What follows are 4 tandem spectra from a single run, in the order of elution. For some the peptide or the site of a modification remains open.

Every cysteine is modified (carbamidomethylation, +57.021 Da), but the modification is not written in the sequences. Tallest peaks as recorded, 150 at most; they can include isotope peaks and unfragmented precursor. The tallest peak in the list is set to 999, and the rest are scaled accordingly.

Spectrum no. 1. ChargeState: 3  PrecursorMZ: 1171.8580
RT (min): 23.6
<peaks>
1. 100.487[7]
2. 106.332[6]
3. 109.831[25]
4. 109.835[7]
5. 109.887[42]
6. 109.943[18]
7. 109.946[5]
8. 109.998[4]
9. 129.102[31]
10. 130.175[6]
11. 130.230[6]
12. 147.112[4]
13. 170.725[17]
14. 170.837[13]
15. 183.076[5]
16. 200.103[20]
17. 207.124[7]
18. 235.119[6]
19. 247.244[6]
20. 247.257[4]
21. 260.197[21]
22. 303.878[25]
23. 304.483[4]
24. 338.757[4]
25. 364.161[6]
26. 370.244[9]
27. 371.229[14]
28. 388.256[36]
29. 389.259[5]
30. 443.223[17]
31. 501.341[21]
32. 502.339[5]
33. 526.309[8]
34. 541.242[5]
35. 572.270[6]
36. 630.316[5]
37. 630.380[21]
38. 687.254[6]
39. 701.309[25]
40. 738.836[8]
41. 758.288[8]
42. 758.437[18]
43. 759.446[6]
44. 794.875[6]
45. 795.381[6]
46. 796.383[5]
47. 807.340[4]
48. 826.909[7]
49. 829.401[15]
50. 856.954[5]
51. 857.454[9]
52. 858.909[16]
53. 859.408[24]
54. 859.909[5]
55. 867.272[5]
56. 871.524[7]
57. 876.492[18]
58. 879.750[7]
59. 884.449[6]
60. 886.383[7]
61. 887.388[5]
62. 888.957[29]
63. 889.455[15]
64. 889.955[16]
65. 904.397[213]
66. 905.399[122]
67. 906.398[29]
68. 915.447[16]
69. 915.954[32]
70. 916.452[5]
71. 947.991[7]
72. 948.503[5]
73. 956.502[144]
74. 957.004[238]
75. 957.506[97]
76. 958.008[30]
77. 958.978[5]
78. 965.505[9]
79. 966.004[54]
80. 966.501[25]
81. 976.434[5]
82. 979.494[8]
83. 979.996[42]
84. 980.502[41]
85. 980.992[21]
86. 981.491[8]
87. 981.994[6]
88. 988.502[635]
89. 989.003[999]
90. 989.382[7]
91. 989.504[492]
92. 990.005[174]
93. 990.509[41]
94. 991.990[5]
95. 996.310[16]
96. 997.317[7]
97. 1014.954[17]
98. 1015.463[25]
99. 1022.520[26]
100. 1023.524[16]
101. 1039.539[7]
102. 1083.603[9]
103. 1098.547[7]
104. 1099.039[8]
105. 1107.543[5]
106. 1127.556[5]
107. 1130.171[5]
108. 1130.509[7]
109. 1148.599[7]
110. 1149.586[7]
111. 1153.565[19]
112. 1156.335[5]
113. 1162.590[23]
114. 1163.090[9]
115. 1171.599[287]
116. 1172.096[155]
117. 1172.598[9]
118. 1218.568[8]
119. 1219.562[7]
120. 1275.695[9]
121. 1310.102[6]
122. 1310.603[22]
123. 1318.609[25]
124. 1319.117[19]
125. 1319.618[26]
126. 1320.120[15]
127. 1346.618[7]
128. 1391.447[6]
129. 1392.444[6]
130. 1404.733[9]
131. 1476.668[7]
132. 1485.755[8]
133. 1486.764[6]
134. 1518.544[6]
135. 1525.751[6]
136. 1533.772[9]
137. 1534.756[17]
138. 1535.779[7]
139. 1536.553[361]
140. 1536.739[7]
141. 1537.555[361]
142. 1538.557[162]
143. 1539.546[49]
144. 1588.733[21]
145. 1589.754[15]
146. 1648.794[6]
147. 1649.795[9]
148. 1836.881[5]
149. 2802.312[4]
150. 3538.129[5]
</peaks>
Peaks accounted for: none made
Candidate peptides: no reliable match

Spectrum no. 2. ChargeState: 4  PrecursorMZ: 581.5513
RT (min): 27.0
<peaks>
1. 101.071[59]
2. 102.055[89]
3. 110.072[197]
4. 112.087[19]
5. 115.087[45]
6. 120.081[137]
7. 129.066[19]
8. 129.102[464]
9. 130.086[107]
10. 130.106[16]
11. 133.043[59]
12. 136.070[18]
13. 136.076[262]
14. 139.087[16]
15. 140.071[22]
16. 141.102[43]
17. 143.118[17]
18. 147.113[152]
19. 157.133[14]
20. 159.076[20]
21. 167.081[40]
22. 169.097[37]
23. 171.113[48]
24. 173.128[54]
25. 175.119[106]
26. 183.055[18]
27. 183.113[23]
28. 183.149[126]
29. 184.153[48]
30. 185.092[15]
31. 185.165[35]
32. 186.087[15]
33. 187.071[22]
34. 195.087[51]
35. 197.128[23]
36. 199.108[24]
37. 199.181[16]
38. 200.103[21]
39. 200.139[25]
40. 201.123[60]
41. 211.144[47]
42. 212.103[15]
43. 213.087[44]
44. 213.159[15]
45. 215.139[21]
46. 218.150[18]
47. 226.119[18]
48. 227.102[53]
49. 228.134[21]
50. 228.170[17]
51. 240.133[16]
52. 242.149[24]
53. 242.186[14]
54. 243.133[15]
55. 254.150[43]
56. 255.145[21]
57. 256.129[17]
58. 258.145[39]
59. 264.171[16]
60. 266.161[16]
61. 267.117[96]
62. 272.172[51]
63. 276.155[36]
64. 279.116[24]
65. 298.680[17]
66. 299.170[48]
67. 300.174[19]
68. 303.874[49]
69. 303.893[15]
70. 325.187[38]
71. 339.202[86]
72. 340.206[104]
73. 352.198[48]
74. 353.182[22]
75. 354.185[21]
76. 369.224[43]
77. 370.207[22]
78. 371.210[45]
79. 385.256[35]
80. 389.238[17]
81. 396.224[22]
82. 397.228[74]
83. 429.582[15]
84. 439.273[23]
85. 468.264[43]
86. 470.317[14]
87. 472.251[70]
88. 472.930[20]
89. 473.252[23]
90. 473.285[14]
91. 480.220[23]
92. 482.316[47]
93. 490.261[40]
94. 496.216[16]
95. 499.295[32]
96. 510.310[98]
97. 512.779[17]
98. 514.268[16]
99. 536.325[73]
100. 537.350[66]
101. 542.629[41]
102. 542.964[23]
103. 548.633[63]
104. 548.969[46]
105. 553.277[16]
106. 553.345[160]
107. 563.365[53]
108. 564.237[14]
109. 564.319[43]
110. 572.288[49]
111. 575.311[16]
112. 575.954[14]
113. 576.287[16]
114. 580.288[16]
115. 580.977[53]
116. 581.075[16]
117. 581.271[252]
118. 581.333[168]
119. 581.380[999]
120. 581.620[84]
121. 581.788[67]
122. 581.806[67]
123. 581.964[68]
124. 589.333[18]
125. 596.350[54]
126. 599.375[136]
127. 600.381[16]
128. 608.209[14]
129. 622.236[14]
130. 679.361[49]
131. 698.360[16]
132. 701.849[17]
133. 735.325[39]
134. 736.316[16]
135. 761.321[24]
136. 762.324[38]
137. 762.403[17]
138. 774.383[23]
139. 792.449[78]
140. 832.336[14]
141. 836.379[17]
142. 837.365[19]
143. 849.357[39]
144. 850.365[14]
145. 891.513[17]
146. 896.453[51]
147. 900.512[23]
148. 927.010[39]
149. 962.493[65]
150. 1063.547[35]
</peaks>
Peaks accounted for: none made
Candidate peptides: unknown

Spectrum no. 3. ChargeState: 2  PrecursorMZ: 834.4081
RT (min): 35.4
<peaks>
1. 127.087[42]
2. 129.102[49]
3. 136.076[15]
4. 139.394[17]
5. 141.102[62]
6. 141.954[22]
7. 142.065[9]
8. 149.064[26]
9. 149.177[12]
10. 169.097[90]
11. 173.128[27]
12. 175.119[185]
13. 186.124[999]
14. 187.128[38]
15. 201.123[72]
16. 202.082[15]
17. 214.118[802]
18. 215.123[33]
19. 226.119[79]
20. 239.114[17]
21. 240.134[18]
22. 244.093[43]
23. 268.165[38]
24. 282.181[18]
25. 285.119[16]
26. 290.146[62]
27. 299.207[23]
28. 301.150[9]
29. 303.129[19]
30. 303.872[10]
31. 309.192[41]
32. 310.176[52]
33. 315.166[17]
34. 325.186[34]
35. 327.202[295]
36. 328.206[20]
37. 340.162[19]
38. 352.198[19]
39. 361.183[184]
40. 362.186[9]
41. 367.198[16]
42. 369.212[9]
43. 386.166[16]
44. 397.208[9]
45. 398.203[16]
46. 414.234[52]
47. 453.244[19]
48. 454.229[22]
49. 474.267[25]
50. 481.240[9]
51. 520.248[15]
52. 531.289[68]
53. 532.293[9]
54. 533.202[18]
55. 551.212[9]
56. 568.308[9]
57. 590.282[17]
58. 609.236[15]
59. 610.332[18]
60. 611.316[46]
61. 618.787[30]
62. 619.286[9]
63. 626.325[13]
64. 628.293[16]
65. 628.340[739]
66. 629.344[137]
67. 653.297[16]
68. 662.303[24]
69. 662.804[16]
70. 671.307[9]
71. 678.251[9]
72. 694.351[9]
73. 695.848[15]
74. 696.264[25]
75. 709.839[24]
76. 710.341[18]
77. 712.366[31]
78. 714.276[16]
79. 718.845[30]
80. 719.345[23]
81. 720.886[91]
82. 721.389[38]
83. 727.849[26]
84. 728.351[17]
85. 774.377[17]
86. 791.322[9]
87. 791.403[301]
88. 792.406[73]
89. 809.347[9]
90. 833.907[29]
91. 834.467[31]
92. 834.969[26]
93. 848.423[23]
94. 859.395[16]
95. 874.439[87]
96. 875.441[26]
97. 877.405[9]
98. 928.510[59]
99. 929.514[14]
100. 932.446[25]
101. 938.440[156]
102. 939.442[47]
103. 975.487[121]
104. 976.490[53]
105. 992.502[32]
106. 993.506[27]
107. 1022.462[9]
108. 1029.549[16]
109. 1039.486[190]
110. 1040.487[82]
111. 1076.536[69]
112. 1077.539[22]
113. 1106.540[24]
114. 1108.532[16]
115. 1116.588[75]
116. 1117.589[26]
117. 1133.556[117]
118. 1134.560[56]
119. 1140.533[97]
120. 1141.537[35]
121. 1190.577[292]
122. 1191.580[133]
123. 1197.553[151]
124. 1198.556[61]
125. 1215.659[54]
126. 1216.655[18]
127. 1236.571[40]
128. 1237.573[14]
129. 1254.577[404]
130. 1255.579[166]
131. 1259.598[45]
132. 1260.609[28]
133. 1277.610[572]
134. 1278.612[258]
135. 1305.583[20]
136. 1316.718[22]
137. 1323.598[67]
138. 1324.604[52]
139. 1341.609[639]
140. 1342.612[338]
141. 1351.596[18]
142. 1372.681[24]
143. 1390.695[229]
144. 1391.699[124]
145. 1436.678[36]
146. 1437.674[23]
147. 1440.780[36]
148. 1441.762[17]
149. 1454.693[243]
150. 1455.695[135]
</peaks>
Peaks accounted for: none made
Candidate peptides: no peptide assigned

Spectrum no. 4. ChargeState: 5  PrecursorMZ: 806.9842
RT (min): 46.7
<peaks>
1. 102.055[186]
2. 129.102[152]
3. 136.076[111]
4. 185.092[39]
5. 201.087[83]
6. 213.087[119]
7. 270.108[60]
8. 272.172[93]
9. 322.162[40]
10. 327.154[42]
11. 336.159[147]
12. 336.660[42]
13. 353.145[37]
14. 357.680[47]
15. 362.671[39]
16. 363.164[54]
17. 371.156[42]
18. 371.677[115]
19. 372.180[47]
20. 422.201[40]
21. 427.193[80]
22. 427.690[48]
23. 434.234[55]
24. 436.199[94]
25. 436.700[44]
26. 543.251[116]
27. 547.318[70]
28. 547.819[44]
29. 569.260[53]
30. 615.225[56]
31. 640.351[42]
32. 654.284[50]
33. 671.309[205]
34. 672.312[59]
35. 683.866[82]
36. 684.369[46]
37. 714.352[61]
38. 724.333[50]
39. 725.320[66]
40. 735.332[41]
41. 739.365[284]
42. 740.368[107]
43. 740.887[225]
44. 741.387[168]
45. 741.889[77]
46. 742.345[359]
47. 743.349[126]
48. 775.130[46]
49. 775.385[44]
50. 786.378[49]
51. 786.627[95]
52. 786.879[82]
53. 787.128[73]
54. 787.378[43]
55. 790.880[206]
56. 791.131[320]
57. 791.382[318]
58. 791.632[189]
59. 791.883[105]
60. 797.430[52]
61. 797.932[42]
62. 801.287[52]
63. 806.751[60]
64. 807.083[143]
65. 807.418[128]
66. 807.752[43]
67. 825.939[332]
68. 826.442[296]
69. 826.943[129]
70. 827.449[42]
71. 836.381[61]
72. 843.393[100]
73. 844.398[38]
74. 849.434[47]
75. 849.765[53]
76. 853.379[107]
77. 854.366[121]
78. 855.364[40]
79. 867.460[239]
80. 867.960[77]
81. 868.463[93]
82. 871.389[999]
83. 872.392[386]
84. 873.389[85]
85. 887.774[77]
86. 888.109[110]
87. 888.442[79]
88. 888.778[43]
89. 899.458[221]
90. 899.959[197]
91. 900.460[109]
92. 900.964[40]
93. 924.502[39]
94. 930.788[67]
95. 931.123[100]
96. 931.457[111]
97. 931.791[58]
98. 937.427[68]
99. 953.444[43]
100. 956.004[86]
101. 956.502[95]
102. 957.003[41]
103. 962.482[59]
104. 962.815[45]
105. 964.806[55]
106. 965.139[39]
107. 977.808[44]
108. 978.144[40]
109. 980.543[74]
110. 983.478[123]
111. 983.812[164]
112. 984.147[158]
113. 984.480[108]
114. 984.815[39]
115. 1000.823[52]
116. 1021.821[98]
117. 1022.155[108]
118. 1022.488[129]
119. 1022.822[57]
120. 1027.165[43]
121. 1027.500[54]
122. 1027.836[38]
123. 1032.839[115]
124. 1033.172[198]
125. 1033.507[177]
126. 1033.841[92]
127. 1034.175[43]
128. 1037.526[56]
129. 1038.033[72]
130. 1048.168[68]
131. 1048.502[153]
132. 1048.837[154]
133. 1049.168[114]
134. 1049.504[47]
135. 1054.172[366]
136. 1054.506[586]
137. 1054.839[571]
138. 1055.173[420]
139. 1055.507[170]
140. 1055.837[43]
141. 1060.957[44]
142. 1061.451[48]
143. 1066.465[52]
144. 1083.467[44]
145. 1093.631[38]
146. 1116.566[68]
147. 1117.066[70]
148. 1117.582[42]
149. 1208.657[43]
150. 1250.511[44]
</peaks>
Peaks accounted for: none made
Candidate peptides: unidentified

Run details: The sample analysed here came from Homo sapiens. Sample details: material: right atrium biopsy; clinical group: mitral valve regurgitation; fraction: 8. The digest was prepared with trypsin. Instrument = Q Exactive; fragmentation = HCD.